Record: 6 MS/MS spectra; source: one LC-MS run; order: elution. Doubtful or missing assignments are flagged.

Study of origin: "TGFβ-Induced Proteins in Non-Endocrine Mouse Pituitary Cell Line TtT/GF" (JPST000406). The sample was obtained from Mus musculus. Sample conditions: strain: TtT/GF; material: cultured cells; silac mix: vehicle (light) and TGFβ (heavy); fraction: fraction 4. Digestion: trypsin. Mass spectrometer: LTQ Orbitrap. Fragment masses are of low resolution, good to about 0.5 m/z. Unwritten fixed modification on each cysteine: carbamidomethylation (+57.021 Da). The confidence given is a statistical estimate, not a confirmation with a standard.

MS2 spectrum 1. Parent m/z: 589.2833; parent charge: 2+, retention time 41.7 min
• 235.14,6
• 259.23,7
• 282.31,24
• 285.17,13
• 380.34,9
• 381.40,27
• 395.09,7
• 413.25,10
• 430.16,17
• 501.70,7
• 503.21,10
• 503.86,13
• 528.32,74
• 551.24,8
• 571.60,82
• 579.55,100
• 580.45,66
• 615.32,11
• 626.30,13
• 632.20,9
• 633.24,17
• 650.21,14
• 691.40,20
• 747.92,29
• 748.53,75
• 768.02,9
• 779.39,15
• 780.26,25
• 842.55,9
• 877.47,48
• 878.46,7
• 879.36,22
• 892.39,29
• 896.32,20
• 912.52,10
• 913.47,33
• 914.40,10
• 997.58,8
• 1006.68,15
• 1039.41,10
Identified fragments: {"y2 +TR[+6.0201]": 282.31, "y3 +V": 381.40, "y4 +F": 528.32, "y5 +Y": 691.40, "y6 +G": 748.53, "y7 +E": 877.47, "y8 +E": 1006.68, "y8^2": 503.86, "b4": 430.16, "b6 +GY": 650.21, "b8 +FV": 896.32, "b9 +T": 997.58, "b4-NH3": 413.25, "b6-H2O": 632.20, "b6-NH3": 633.24, "b7-H2O": 779.39, "b7-NH3": 780.26, "b8-NH3": 879.36}
Top candidate: GNEEGYFVTR[+6.0201]
Posterior probability: 99%
Molecular formula: C45[13C]6H74N14O18
Calculated mass: 1176.5507 Da
Share of listed intensity explained: 48%
Species: Mus musculus

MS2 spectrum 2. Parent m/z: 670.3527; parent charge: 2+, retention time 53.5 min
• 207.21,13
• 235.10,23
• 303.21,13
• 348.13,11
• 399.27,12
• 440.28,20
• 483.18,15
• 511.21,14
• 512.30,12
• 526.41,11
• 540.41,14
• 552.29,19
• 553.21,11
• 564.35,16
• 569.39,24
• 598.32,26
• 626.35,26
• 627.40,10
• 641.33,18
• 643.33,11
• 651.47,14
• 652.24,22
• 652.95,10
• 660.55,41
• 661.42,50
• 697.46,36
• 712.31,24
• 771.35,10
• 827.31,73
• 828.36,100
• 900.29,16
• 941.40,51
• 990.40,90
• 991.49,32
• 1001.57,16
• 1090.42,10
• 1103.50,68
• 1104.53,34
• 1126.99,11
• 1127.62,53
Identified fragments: {"y4": 440.28, "y5 +E": 569.39, "y6 +Q": 697.46, "y7 +M": 828.36, "y8 +I": 941.40, "y10 +GE": 1127.62, "y10^2": 564.35, "b4": 399.27, "b6 +IM": 643.33, "b7 +Q": 771.35, "b8 +E": 900.29, "b9 +T": 1001.57, "y5-NH3": 552.29, "parent-H2O^2": 661.42}
Top candidate: LVGEIMQETGTR[+6.0201]
Posterior probability: 99%
Molecular formula: C49[13C]6H96N16O20S
Calculated mass: 1338.6909 Da
Share of listed intensity explained: 40%
Species: Mus musculus

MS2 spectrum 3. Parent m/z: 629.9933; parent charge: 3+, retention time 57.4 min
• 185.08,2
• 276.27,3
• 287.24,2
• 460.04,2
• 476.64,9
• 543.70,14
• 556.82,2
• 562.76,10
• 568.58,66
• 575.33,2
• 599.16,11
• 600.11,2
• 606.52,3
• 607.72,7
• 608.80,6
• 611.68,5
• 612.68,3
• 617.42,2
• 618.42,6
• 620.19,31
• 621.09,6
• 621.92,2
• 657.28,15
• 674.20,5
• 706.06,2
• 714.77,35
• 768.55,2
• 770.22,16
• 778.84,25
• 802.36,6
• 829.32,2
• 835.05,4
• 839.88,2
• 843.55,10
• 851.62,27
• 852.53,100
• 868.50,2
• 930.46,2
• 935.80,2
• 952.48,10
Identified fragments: {"y8": 952.48, "y8^2": 476.64, "y9^2 +K[+6.0201]": 543.70, "y10^2 +Q": 607.72, "y12^2 +DV": 714.77, "y13^2 +Q": 778.84, "y14^2 +F": 852.53, "y14^3": 568.58, "y15^3 +L": 606.52, "b2 +AL": 185.08, "b5 +FQD": 575.33, "b6 +V": 674.20, "b7 +Q": 802.36, "b14^2": 839.88, "b15^2 +G": 868.50, "y14-H2O^2": 843.55, "y14-H2O^3": 562.76, "y10-H2O^2 or y10-NH3^2": 599.16, "y11^2 or b6-NH3": 657.28, "y13-H2O^2 or y13-NH3^2": 770.22}
Top candidate: ALFQDVQK[+6.0201]PSQDEWGK[+6.0201]
Posterior probability: 99%
Molecular formula: C72[13C]12H126N22O27
Calculated mass: 1886.9565 Da
Share of listed intensity explained: 76%

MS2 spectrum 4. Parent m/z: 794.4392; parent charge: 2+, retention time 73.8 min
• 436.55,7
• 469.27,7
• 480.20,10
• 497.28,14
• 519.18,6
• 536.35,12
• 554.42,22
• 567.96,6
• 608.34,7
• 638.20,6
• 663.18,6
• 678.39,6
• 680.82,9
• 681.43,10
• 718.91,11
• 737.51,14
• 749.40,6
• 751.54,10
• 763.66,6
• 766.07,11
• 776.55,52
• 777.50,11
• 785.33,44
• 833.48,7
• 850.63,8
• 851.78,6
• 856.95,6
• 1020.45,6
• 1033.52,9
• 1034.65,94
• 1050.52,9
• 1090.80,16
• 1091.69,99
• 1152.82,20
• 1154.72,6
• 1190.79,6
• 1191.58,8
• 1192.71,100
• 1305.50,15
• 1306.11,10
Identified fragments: {"y4": 436.55, "y6 +GD": 608.34, "y7 +E": 737.51, "y8 +L": 850.63, "y10 +PS": 1034.65, "y11 +G": 1091.69, "y12 +T": 1192.71, "y15^2 +PQI": 766.07, "b5": 497.28, "b6 +G": 554.42, "b5-NH3": 480.20, "b6-H2O": 536.35, "b11-NH3": 1020.45, "parent-H2O^2": 785.33, "y8 isotope": 851.78}
Top candidate: GPQITGPSLEGDLGLK[+6.0201]
Posterior probability: 99%
Molecular formula: C63[13C]6H116N18O24
Calculated mass: 1586.8611 Da
Share of listed intensity explained: 63%
Species: Mus musculus

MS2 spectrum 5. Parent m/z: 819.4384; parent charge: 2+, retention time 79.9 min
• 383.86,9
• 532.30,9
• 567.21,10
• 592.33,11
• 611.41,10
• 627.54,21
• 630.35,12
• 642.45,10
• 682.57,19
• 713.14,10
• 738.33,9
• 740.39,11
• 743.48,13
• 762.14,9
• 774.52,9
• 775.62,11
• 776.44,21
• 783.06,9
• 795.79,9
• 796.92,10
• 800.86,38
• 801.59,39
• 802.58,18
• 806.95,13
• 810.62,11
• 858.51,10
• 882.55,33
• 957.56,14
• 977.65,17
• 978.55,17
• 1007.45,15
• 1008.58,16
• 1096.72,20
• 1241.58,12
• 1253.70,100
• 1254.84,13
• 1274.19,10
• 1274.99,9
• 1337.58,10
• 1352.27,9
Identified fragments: {"y5": 682.57, "y7 +SL": 882.55, "y9 +TL": 1096.72, "y8-H2O": 977.65, "y8-NH3": 978.55, "b8-H2O": 738.33, "parent-H2O^2": 810.62}
Top candidate: GEVAGQTLSLMEQLR[+6.0201]
Posterior probability: 55%
Not ruled out: something else, 45%

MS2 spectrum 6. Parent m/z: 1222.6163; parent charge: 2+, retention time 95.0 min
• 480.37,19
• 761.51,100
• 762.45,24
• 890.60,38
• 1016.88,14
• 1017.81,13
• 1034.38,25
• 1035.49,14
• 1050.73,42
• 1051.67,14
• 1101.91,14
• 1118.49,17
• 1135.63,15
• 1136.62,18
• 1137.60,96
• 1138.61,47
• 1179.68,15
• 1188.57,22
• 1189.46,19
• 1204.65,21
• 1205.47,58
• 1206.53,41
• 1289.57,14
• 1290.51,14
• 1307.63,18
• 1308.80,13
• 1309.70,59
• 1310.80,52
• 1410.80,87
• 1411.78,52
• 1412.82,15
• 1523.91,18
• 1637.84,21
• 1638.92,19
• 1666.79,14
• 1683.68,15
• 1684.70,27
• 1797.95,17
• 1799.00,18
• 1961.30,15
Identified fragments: {"y4": 480.37, "y7 +PLA": 761.51, "y8 +E": 890.60, "y9 +C": 1050.73, "y10 +S": 1137.60, "y12 +AT": 1309.70, "y13 +T": 1410.80, "y14 +L": 1523.91, "y15 +N": 1637.84, "y16 +C": 1797.95, "y19^2 +LEY": 1101.91, "b8": 1034.38, "b9 +T": 1135.63, "b11 +AT": 1307.63, "b14 +SCE": 1683.68, "b9-NH3": 1118.49, "b10-H2O": 1188.57, "b11-H2O": 1289.57, "b14-NH3": 1666.79, "b8 isotope": 1035.49, "y9 isotope": 1051.67, "y10 isotope": 1138.61, "b10-H2O isotope": 1189.46, "b11 isotope": 1308.80, "y12 isotope": 1310.80, "y13 isotope": 1411.78, "y15 isotope": 1638.92, "y16 isotope": 1799.00}
Top candidate: LQLEYCNLTATSCEPLASVLR[+6.0201]
Posterior probability: 99%
Molecular formula: C98[13C]6H172N28O35S2
Calculated mass: 2443.2183 Da
Share of listed intensity explained: 77%
Species: Mus musculus